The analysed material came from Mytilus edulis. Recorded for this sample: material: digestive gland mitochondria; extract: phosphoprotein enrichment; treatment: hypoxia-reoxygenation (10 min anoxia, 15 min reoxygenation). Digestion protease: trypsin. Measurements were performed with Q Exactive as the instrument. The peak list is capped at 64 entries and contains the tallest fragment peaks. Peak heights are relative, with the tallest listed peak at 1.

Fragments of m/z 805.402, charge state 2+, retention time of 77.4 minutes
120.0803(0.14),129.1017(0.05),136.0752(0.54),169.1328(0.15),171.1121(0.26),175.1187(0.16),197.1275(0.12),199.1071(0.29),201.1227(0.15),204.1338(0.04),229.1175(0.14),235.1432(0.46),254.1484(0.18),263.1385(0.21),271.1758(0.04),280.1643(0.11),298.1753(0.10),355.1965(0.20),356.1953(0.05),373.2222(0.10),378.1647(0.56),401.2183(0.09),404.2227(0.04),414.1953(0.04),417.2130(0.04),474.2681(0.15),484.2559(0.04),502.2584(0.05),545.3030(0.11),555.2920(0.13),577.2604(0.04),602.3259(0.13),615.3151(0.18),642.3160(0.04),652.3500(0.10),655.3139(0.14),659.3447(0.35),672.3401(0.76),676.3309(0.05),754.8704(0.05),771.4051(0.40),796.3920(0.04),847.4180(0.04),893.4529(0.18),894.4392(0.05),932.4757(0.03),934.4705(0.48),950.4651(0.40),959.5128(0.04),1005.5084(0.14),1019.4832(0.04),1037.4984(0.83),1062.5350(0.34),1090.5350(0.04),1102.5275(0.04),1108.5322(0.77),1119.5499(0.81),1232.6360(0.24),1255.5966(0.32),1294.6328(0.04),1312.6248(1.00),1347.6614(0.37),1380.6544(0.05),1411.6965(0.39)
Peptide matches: {"TPVGFASGSFGPTTAGR": "99%"}
Chemical formula: C71H108N20O23 | Theoretical neutral mass: 1608.7896 Da | Share of listed intensity explained: 50% | Bond coverage: 12 of 16 | Protein: fumarate hydratase (MEDL_37297, A0A8S3SQP5) | Residues: 453-469 | Protein's organism: Mytilus edulis | Precursor neutral mass: 1608.789 Da
Assignments: 175.1187 y1 +R, 404.2227 y4 +TAG, 602.3259 y6 +PT, 659.3447 y7 +G, 893.4529 y9 +SF, 950.4651 y10 +G, 1037.4984 y11 +S, 1108.5322 y12 +A, 1255.5966 y13 +F, 1312.6248 y14 +G, 1411.6965 y15 +V, 754.8704 y16²⁺ +P, 199.1071 b2 +TP, 298.1753 b3 +V, 355.1965 b4 +G, 502.2584 b5 +F, 1019.4832 y11-H2O, 1090.5350 y12-H2O, 280.1643 b3-H2O, 484.2559 b5-H2O, 555.2920 b6-H2O, 642.3160 b7-H2O, 171.1121 a2, 474.2681 a5, 796.3920 precursor-H2O²⁺, 169.1328 int PV-CO, 197.1275 int PV, 254.1484 int PVG, 401.2183 int PVGF, 120.0803 imm(F)
Likely also present: YVDLGGAYVGPTQNR, 2+, precursor 805.40. Ions: 263.1385 b2, 378.1647 b3, 615.3151 y5, 672.3401 y6, 676.3309 b7, 771.4051 y7, 934.4705 y8, 1005.5084 y9, 1062.5350 y10, 1119.5499 y11, 1232.6360 y12, 1347.6614 y13